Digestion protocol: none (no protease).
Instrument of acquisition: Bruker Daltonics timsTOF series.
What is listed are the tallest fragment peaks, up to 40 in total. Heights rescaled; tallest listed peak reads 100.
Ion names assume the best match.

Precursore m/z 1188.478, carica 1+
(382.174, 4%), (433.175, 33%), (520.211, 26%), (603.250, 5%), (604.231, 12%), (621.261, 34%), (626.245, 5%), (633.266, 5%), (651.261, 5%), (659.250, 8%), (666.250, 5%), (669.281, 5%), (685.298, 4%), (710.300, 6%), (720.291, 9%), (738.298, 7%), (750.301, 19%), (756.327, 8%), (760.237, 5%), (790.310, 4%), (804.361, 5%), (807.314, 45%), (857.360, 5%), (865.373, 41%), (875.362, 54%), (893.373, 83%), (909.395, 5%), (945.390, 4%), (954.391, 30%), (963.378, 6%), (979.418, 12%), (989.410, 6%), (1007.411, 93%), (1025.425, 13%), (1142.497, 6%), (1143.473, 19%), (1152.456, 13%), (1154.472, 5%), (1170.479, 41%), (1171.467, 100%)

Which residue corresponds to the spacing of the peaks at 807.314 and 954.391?
Gap 147.077: phenylalanine (F), residue mass 147.068.

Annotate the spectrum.
y3 +HNY 433.175
y4 +S 520.211
y5 +T 621.261
y6 +E 750.301
y7 +G 807.314
y8 +F 954.391
b3 +SFF 382.174
b6 +GET 669.281
b7 +S 756.327
b8 +H 893.373
b9 +N 1007.411
y5-H2O 603.250
y5-NH3 604.231
y7-NH3 790.310
b6-H2O 651.261
b7-H2O 738.298
b8-H2O 875.362
b9-H2O 989.410
a8 865.373
a9 979.418
prec-H2O 1170.479
prec-NH3 1171.467

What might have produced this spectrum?
* SFFGETSHNY	99%

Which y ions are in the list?
y3, y4, y5, y6, y7 and y8.

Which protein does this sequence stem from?
Matrin-3 (MATR3, P43243), residues 234 to 243.

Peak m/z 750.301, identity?
It is y6 at m/z 750.301: the last 6 residues (ETSHNY), charge 1+.

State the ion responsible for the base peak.
The m/z 1171.467 peak is prec-NH3, meaning the whole peptide after loss of ammonia.